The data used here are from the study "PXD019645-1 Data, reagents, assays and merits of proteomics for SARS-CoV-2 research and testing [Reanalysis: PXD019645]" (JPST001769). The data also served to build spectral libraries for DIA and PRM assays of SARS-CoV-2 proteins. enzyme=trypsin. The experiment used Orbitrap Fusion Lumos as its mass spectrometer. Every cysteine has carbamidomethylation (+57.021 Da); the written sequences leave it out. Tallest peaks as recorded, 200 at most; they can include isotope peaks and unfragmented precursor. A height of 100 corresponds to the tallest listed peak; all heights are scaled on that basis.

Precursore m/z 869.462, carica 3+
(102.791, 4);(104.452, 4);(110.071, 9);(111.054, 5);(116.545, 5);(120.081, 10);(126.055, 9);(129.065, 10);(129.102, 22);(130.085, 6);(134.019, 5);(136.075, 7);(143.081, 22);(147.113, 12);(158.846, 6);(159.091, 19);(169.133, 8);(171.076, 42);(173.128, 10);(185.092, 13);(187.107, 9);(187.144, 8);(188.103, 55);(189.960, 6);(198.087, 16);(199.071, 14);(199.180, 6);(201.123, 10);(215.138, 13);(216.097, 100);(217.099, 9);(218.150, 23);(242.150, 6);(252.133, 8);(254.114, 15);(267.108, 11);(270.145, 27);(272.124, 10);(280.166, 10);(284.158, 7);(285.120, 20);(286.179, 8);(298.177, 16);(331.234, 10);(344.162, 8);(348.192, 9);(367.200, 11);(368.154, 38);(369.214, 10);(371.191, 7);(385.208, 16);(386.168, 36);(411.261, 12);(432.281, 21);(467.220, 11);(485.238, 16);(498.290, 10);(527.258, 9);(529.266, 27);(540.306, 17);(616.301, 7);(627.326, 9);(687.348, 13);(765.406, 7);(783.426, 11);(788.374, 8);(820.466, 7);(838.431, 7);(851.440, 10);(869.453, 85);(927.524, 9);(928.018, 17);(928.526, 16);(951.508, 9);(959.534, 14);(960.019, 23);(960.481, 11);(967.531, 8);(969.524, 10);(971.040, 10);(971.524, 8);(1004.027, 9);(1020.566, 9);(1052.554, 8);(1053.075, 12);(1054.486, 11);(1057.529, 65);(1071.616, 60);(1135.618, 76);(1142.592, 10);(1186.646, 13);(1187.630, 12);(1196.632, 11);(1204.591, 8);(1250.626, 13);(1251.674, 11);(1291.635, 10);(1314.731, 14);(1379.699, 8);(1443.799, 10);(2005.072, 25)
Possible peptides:
1. NTSTVVSPSLLEKDPAFQM[Oxidation]ITIAK	99%
Modifications: oxidation on M19
Chemical formula: C115H192N28O38S
Monoisotopic mass: 2605.3673 Da
Intensity explained: 47%
Cleavages seen: 10 of 23
Observed mass: 2605.364 Da
Stretches of unproven order: N1-T2, S3-V6, P8-D14, P15-A16, Q18-I20
Identified fragments:
  120.081 imm. F
  129.102 y(1)-H2O
  130.085 y(1)-NH3
  147.113 y(1)
  188.103 a(2)
  198.087 b(2)-H2O
  199.071 b(2)-NH3
  201.123 y(2)-NH3
  216.097 b(2)
  217.099 b(2) M+1
  218.150 y(2)
  254.114 int(SPS-H2O)
  272.124 int(SPS)
  280.166 int(PSL-H2O)
  284.158 int(VSP)
  285.120 b(3)-H2O
  298.177 int(PSL)
  331.234 y(3)
  371.191 int(VSPS)
  385.208 int(SPSL)
  386.168 b(4)-H2O
  411.261 int(PSLL)
  432.281 y(4)
  485.238 b(5)-H2O
  540.306 int(PSLLE)
  820.466 y(7)
  927.524 y(17)-CH4SO 2+
  928.018 y(17)-CH4SO 2+ M+1
  928.526 y(17)-CH4SO 2+ M+2
  959.534 y(17) 2+
  967.531 y(8)
  1020.566 y(9)-H2O
  1071.616 y(10)-CH4SO
  1135.618 y(10)
  1186.646 y(11)-CH4SO
  1187.630 y(22)-NH3 2+
  2005.072 y(18)